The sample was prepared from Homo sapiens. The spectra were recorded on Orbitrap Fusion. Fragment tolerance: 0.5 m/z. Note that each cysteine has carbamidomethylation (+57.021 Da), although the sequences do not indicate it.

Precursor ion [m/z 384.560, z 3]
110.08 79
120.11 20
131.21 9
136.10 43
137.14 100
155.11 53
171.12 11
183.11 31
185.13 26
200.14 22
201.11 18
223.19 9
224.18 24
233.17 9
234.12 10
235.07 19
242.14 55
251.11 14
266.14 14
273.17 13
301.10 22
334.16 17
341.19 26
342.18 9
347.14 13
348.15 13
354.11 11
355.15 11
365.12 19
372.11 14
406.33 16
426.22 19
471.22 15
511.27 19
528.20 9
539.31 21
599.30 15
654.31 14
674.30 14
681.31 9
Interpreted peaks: 155.11 -> y1 | 242.14 -> y2 | 511.27 -> y5 | 674.30 -> y6 | 137.14 -> y1-18 | 200.14 -> a2 | 171.12 -> y3(2+) or b3(2+) | 341.19 -> y3 or b3 | 406.33 -> y7(2+) or b7(2+) | 110.08 -> H immonium | 136.10 -> Y immonium
Peptide: LNLHYAVVSK[Label:13C(6)15N(2)] (confidence 99%)
Modifications: a heavy SILAC label on K10; Precursor neutral mass: 1150.658 Da; Residues whose order the peaks leave open: L1-H4, A6-V8